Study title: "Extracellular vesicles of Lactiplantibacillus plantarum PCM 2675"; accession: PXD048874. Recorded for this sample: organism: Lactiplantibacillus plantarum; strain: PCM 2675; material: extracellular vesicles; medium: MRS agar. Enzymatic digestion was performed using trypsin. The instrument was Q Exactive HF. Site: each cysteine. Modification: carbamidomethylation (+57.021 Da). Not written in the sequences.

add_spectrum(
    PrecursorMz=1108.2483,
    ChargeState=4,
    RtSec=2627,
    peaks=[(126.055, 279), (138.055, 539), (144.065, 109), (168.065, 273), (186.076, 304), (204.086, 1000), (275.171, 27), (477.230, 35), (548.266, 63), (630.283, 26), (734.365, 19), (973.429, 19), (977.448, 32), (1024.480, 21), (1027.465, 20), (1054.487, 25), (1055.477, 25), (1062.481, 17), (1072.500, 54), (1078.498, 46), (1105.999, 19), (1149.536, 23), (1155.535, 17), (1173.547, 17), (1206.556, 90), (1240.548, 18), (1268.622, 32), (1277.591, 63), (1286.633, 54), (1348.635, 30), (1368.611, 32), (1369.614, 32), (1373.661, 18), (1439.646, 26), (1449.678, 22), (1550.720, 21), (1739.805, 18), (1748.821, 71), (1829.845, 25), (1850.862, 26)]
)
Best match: GNSAASAASQQVTLSAGSQTETTAAGATDQSVASDGAK + O-linked sugar of composition HexNAc3Hex2 (+933.344 Da) (site open)
Confidence in the match: high
Precursor neutral mass: 4428.964 Da
Ions assigned:
275.171	y3
477.230	y5
548.266	y6
734.365	y8
977.448	y10
1078.498	y11
1149.536	y12
1206.556	y13
1277.591	y14
1348.635	y15
1449.678	y16
1550.720	y17
1062.481	y23++
1105.999	y24++
630.283	b8
973.429	b11
1072.500	b12
1173.547	b13
1286.633	b14
1373.661	b15
1054.487	b12-H2O
1055.477	b12-NH3
1155.535	b13-H2O
1268.622	b14-H2O
138.055	ox HexNAc fragment
144.065	ox HexNAc fragment
168.065	ox HexNAc-2H2O
186.076	ox HexNAc-H2O
204.086	ox HexNAc
1748.821	Y0++